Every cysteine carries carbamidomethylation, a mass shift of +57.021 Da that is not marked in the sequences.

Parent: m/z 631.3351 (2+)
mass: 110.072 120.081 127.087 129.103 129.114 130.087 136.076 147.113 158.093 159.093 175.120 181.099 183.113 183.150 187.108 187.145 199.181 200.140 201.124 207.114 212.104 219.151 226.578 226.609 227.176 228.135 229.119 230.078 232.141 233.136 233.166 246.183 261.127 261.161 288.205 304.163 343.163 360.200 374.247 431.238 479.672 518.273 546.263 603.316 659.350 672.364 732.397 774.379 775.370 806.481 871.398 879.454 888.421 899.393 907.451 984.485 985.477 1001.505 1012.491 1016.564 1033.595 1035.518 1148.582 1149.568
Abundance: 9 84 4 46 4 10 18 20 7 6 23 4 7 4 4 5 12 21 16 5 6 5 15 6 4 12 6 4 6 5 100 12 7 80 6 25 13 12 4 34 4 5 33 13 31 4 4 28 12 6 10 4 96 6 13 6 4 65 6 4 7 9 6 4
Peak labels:
- y1 +R, 175.120
- y2 +G, 232.141
- y4 +GA, 360.200
- y5 +A, 431.238
- y6 +D, 546.263
- y7 +L, 659.350
- y8 +D, 774.379
- y9 +N, 888.421
- y10 +I, 1001.505
- y11 +F, 1148.582
- b2 +LF, 261.161
- b3 +I, 374.247
- b5 +ND, 603.316
- y1-NH3, 158.093
- y9-NH3, 871.398
- y10-NH3, 984.485
- a2, 233.166
- int IN-CO, 200.140
- int DL-CO, 201.124
- int IN, 228.135
- int DL, 229.119
- int ND, 230.078
- int IND, 343.163
- imm(F), 120.081
- imm(R), 129.114
First choice: LFINDLDAGAGR (confidence 99%)
Modified residues: none | Elemental formula: C55H88N16O18 | Bonds covered: 10 of 11 | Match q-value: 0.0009 | Measured neutral mass: 1260.656 Da | Termini: one end was not made by the enzyme | Order taken from the database: G9-A10

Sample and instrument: Organism of origin: Arabidopsis thaliana. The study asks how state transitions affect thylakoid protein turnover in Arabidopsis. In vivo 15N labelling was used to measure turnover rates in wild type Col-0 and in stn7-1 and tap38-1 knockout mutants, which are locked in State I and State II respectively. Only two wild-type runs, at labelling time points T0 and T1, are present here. Recorded for this sample: strain: Col-0; genotype: wild type; treatment: 15N metabolic labelling. Enzyme used for proteolysis: trypsin. Spectra from Orbitrap Exploris 240, fragmentation method HCD.